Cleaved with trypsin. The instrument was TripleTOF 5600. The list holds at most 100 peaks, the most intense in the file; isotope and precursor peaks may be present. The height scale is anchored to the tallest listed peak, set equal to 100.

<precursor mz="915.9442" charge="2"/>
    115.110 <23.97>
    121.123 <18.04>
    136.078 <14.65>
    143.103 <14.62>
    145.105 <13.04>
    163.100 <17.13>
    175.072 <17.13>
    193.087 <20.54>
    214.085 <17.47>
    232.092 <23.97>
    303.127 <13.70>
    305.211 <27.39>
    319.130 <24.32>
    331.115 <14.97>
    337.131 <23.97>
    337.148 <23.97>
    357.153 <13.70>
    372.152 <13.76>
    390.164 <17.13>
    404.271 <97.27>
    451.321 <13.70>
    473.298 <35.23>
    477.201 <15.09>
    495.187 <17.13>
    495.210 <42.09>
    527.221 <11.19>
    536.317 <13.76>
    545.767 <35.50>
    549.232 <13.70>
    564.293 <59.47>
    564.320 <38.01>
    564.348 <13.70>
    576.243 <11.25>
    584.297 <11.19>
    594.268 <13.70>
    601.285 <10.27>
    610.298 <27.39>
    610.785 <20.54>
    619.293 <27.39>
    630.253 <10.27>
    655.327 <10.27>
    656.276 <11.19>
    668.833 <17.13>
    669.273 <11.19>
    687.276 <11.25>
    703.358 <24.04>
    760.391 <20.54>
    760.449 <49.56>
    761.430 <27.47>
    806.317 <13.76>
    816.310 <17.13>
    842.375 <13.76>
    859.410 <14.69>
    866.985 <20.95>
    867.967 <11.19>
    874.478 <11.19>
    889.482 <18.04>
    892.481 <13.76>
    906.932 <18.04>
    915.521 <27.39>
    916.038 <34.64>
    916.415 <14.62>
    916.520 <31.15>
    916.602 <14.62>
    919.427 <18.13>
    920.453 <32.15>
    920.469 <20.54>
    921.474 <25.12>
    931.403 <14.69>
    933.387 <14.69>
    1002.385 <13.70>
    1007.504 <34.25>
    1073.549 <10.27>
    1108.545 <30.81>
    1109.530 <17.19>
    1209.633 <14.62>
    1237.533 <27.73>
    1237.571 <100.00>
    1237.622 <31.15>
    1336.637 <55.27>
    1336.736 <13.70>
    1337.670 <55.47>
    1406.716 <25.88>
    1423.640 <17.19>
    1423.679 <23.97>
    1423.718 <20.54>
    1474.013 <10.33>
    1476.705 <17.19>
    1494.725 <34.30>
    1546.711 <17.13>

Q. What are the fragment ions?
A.
337.131: y4
495.210: y6
594.268: y7
564.320: b2
920.469: b5
1007.504: b6
1108.545: b7
1237.571: b8
1336.637: b9
1423.679: b10
1494.725: b11
175.072: y2-H2O
232.092: y3-H2O
319.130: y4-H2O
390.164: y5-H2O
477.201: y6-H2O
1476.705: b11-H2O
536.317: a2
906.932: precursor-H2O(2+)
305.211: intact tag
115.110: reporter ion

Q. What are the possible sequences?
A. [iTRAQ8plex]-VC[Carbamidomethyl]PVC[Carbamidomethyl]STEVSASGSS (99%)

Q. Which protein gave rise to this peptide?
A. E3 ubiquitin ligase BIG BROTHER-related (DS421_19g670270, A0A6B9VE88), residues 330 to 344 (shared; other genes: 2).

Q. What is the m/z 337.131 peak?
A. m/z 337.131 is labelled y4, which refers to the last 4 residues (SGSS), charge 1+.

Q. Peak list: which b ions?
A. b2, b5, b6, b7, b8, b9, b10 and b11.